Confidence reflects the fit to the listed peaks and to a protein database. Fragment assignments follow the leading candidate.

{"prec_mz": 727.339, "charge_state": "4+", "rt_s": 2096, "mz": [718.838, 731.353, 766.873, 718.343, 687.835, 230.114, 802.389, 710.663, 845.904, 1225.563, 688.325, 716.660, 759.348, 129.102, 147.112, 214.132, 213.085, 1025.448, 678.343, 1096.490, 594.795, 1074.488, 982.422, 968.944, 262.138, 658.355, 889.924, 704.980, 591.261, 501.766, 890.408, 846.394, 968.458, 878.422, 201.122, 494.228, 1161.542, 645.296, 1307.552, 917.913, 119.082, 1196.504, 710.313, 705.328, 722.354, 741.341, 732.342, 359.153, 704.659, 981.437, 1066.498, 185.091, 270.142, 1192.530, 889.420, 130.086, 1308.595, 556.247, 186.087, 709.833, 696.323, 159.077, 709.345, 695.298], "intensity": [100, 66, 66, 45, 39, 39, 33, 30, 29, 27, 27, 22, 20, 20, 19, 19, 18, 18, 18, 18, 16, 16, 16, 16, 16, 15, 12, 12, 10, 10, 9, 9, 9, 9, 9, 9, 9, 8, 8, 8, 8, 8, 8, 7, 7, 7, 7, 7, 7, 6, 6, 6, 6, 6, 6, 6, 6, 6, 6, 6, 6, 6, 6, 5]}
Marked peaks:
m/z 731.353: y14++
m/z 766.873: y15++
m/z 687.835: y13++
m/z 230.114: TQ internal
m/z 802.389: y16++
m/z 845.904: y17++
m/z 688.325: b7
m/z 716.660: y22+++
m/z 759.348: b8
m/z 129.102: y1-H2O
m/z 147.112: y1
m/z 213.085: PD internal
m/z 594.795: y11++
m/z 1074.488: y22++
m/z 658.355: y6
m/z 889.924: y18++ isotope
m/z 591.261: b6
m/z 501.766: y9++
m/z 968.458: y20++
m/z 201.122: b2
m/z 917.913: y19++
m/z 722.354: y14-H2O++
m/z 741.341: b8-H2O
m/z 185.091: SP internal
m/z 270.142: b3-H2O
m/z 889.420: y18++
m/z 130.086: y1-NH3
m/z 159.077: TG internal
Proposed sequence: LSSSESPAPDTGSSAASGEADTSRPGTQQK
ID confidence: almost certain
Alternatives: none
Formula: C115H188N36O52 | Cleavages seen: 16 of 29 | Organism: Mus musculus | Neutral mass: 2905.327 Da | Order not shown by the fragments: L1-S2, S3-S6, P9-D10, G18-E19, A20-D21, T22-R24, P25-Q29

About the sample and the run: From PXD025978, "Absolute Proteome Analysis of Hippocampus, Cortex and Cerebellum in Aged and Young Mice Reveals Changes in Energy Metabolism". The sample material stems from Mus musculus. Sample details: strain: C57BL/10J; extract: SDS lysate, MED FASP LysC and trypsin digest. The sample was digested using trypsin. Which instrument and fragmentation? Q Exactive HF and HCD.